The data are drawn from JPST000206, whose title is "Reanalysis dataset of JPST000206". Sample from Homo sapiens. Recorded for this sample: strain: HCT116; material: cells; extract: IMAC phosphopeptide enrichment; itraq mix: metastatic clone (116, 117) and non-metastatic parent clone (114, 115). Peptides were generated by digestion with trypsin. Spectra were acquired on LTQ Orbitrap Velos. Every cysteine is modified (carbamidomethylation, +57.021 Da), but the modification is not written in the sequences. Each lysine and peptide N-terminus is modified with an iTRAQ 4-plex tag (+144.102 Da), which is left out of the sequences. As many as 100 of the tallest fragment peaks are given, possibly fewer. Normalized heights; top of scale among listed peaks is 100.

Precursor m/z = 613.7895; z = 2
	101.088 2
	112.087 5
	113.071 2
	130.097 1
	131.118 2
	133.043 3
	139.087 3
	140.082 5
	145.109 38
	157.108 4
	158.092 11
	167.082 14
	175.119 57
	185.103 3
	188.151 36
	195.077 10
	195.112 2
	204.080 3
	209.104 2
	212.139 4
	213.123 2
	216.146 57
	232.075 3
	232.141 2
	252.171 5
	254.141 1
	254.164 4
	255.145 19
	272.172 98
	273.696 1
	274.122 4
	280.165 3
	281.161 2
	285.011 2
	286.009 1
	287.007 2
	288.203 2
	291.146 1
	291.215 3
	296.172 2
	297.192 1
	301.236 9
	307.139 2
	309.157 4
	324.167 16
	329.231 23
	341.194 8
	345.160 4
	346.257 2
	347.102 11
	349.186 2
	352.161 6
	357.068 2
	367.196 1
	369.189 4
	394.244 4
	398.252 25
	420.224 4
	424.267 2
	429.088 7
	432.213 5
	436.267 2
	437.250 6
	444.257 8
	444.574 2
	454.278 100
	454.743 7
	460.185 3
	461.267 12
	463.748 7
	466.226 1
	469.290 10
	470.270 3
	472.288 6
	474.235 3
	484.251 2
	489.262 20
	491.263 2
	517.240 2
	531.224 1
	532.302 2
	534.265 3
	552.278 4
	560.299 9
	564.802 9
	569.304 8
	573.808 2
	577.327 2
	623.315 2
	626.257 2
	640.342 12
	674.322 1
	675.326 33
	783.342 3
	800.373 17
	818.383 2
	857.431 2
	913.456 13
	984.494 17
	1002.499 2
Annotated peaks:
imm. R-NH3: 112.087
imm. C(cam): 133.043
intact tag: 145.109
y1-H2O: 157.108
y1-NH3: 158.092
y1: 175.119
a1: 188.151
internal CA-CO: 204.080
b1: 216.146
internal CA: 232.075
y2-H2O: 254.164
y2-NH3: 255.145
y2: 272.172
internal LC: 274.122
a2: 301.236
b2: 329.231
y3-H3PO4: 341.194
internal LCA: 345.160
internal CAD: 347.102
y4-H3PO4: 454.278
internal LCAD: 460.185
a3: 461.267
b3: 489.262
a4: 532.302
b4: 560.299
precursor-H3PO4++: 564.802
y5-H3PO4: 569.304
y6-H3PO4: 640.342
b5: 675.326
y7-H3PO4: 800.373
b7-H3PO4: 857.431
y8-H3PO4: 913.456
Potential peptides:
1. ALCADLS[+79.9663]PR [99%]
Modifications: phosphorylation on S7
Calculated monoisotopic mass: 1225.5648 Da
Precursor error: -0.3 ppm
Matched intensity: 71%
Cleavages seen: 7 of 8
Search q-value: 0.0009
From protein: Xaa-Pro aminopeptidase 1 (XPNPEP1, Q9NQW7)
Position in protein: 277-285
Species: Homo sapiens
Measured neutral mass: 1225.564 Da